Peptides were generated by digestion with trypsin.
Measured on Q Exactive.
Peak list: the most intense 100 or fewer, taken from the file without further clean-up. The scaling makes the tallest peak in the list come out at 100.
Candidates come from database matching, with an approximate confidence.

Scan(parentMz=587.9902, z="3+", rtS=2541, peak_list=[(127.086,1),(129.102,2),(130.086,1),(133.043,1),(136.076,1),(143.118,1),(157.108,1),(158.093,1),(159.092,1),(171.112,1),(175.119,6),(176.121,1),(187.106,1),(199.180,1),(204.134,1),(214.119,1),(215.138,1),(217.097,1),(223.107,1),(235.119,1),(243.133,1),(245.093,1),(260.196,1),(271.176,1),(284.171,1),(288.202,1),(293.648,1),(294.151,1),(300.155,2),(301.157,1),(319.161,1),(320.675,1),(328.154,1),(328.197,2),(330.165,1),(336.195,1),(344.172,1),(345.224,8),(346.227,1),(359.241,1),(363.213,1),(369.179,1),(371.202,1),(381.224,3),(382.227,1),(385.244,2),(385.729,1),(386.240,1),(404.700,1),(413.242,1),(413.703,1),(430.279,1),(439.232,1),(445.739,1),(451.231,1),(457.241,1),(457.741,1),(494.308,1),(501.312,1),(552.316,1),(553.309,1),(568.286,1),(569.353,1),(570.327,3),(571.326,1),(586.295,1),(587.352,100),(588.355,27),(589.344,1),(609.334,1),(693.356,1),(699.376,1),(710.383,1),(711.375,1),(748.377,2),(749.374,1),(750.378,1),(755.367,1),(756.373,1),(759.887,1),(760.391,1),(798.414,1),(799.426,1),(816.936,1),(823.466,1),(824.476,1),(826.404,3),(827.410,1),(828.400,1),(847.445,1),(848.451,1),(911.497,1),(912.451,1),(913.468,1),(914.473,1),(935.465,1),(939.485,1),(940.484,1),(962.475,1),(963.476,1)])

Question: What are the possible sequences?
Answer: VRDPETGAIITDIPHK (confidence 0.99)

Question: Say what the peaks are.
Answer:
* 826.40 = b8
* 381.22 = y3
* 129.10 = y1-H2O
* 939.49 = b9
* 798.41 = a8
* 710.38 = y6
* 755.37 = b7
* 911.50 = a9
* 823.47 = y7
* 940.48 = b9 M+1
* 284.17 = y2
* 827.41 = b8 M+1
* 130.09 = y1-NH3
* 371.20 = b3
* 494.31 = y4
* 363.21 = y3-H2O
* 609.33 = y5
* 824.48 = y7 M+1
* 413.70 = b8++
* 369.18 = b7-H2O++
* 756.37 = b7 M+1
* 451.23 = b4-NH3
* 382.23 = y3 M+1
* 693.36 = y6-NH3
* 404.70 = b8-H2O++

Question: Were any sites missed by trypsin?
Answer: 1, on the C-terminal side of R2.

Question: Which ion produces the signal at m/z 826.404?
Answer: The ion at m/z 826.404 is b8, corresponding to the first 8 residues (VRDPETGA), charge 1+.

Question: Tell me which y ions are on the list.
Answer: y2, y3, y4, y5, y6 and y7.

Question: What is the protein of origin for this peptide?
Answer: Uncharacterized protein (DPMN_037781, A0A9D4ME16), residues 81 to 96.